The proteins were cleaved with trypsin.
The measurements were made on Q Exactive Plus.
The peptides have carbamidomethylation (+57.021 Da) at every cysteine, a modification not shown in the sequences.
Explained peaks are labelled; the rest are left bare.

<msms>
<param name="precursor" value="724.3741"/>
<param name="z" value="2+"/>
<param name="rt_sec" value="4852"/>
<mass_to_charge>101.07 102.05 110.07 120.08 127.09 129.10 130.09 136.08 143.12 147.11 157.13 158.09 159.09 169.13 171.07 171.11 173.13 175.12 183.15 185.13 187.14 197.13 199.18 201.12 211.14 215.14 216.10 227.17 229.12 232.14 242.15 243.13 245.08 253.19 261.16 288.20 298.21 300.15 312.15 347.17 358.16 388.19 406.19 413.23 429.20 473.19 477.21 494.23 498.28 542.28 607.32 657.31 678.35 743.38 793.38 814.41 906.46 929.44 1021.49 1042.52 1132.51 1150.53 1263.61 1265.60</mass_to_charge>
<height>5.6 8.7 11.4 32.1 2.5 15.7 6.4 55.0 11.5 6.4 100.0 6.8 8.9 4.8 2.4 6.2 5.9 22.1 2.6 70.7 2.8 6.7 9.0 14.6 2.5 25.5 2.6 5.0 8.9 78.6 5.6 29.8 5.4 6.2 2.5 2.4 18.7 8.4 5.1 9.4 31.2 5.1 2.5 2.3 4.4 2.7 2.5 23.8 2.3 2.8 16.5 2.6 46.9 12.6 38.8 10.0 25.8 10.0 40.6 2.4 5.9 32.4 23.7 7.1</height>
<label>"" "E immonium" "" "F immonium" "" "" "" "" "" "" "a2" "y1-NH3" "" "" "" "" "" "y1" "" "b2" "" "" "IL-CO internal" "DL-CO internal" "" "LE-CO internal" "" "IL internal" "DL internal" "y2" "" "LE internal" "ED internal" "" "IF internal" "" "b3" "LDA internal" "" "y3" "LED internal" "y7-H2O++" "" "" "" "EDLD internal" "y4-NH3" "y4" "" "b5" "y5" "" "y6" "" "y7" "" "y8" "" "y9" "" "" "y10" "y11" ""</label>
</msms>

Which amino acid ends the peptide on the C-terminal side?
The residue is arginine (R).

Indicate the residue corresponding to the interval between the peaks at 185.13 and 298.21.
A difference of 113.08 is observed; it matches leucine or isoleucine (L/I), residue mass 113.08.

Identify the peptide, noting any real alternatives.
#1 AILEDLDAIFDGR, very strong, 99%

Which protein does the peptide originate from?
Amine oxidase domain-containing protein (PTTT1_LOCUS9845, A0A8J9T0P8), residues 291 to 303.

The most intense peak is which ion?
m/z: 157.13 | Ion: a2 | Description: the first 2 residues (AI), charge 1+, minus CO

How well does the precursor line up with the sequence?
The error is -1.3 ppm, given a calculated m/z of 724.3750.

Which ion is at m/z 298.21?
m/z 298.21: b3, the first 3 residues (AIL), charge 1+.